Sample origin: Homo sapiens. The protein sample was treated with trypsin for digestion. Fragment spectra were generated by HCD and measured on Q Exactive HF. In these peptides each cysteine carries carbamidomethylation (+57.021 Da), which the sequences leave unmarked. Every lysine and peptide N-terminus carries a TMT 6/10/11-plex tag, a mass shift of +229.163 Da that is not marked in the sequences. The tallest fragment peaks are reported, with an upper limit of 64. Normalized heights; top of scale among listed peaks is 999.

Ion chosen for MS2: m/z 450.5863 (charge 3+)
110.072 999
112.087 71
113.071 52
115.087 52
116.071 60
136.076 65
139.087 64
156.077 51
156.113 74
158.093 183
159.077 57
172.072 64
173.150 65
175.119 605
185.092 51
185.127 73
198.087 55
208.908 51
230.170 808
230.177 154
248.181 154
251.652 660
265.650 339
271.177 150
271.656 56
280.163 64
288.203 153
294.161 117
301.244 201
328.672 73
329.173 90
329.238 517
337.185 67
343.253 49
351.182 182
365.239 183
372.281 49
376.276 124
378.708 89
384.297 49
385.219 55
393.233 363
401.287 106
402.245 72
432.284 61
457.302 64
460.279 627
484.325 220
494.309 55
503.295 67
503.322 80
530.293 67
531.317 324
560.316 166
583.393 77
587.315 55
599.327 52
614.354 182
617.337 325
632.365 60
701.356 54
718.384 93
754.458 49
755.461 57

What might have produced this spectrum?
{"VMATTGGTNLR": "99%"}

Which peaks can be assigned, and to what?
112.09 imm(R-17) | 158.09 y1-17 | 159.08 int. TG | 175.12 y1 | 230.17 cleaved tag | 271.18 y2-17 | 271.66 y5-18^2+ | 288.20 y2 | 301.24 a1 | 329.24 b1 | 351.18 y7-17^2+ | 385.22 y3-17 | 402.25 y3 | 432.28 a2 | 460.28 b2 | 503.30 y4 | 503.32 a3 | 531.32 b3 | 560.32 y5 | 599.33 y6-18 | 614.35 b4-18 | 617.34 y6 | 632.37 b4 | 701.36 y7-17 | 718.38 y7

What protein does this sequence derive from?
Probable ATP-dependent RNA helicase DDX6 (DDX6, P26196), residues 196 to 206.

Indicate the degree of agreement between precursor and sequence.
Calc. m/z 450.5851, error +2.6 ppm.

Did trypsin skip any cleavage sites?
There are none.